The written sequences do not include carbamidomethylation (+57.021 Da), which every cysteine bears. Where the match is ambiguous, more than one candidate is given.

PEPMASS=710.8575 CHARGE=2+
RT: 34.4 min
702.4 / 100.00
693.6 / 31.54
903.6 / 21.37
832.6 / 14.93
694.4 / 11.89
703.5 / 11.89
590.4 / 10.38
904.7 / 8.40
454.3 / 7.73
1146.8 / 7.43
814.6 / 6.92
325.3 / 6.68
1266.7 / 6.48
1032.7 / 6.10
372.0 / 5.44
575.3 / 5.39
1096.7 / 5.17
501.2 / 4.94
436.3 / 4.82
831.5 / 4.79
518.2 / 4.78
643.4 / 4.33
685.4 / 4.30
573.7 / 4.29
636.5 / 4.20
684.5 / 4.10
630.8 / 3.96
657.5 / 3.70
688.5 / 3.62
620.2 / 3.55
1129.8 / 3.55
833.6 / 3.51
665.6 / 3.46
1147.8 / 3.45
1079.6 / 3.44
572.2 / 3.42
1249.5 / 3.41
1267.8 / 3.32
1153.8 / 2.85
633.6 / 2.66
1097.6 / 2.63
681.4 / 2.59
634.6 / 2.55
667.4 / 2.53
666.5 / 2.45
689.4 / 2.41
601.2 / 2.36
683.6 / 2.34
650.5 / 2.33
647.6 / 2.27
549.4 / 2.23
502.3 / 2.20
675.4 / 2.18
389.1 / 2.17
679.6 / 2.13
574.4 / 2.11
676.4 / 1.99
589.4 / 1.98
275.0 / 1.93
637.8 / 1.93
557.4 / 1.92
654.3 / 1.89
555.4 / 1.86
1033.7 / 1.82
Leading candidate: CNNEAELK[+8.0142]EGIK[+8.0142]
P(correct): 0.99
Mods: a heavy SILAC label on K8 and a heavy SILAC label on K12
Theoretical neutral mass: 1419.6999 Da
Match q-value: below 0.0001
Protein: D-alanine--D-alanine ligase (ddl, A6QIS7)
Position in protein: 190-201
Neutral mass: 1419.700 Da
Order not fixed by the main ion series: C1-N2, E6-L7, G10-I11
Explained peaks: {"325.3": "y3+", "454.3": "y4+", "590.4": "y5+", "832.6": "y7+", "903.6": "y8+", "1032.7": "y9+", "1146.8": "y10+", "389.1": "b3+", "518.2": "b4+", "589.4": "b5+", "831.5": "b7+", "1096.7": "b9+", "1266.7": "b11+", "436.3": "y4-H2O+", "814.6": "y7-H2O+", "1129.8": "y10-NH3+", "501.2": "b4-NH3+", "572.2": "b5-NH3+", "1079.6": "b9-NH3+", "502.3": "b4-NH3+ isotope", "833.6": "y7+ isotope", "904.7": "y8+ isotope", "1033.7": "y9+ isotope", "1097.6": "b9+ isotope", "1147.8": "y10+ isotope", "1267.8": "b11+ isotope"}

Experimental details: The origin of the sample is Staphylococcus aureus subsp. aureus str. Newman. Proteolysis was carried out with trypsin. These are CID spectra. Fragments were measured at unit resolution, so match them within 0.5 m/z.